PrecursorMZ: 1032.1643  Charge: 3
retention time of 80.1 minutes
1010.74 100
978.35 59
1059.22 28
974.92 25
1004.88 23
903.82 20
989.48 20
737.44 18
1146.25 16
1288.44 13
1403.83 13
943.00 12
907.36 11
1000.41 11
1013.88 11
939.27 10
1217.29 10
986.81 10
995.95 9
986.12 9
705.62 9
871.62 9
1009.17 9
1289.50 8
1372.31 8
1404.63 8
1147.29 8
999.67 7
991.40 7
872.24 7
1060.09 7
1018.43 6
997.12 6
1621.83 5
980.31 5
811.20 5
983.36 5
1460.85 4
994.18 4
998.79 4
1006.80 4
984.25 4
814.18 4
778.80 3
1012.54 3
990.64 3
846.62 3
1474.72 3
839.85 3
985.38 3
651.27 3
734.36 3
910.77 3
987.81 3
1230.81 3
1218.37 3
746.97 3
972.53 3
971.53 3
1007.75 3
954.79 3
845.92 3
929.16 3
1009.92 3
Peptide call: (tmt)-M(ox)K(tmt)PPAAC(cam)AGDM(ox)ADAASPC(cam)SVVNDLR - 0.99
Molecular formula: C121[13C]8H214N34[15N]2O43S4 | Calculated monoisotopic mass: 3093.4757 Da | Error: -1.5 ppm | Bonds covered: 7 of 24 | Organism: Homo sapiens
Assignments:
651.27 b8^2
734.36 b2
737.44 b10^2 or y14^2
814.18 b3-NH3
903.82 b13^2
939.27 b14^2
974.92 b15^2
1009.17 b16-H2O^2
1018.43 b16^2
1059.22 y9
1060.09 y9 M+1
1146.25 y10
1147.29 y10 M+1
1217.29 y11
1218.37 y11 M+1
1288.44 y12
1403.83 b23^2

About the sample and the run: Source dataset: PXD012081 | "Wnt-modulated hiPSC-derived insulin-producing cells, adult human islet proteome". The sample derives from Homo sapiens. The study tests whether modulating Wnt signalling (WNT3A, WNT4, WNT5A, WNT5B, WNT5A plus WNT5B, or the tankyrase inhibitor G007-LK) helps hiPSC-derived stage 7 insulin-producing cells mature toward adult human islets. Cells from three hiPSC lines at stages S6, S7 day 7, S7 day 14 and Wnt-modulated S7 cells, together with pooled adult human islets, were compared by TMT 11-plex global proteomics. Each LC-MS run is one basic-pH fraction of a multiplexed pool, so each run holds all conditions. The sample: run type: fraction series; material: hiPSC-derived pancreatic endocrine cells and adult pancreatic islets (mixed in TMT pool); extract: basic pH reversed-phase peptide fraction. Peptides were produced with trypsin as the protease. Setup: Orbitrap Fusion, CID. MS2 resolution: low (0.5 m/z tolerance).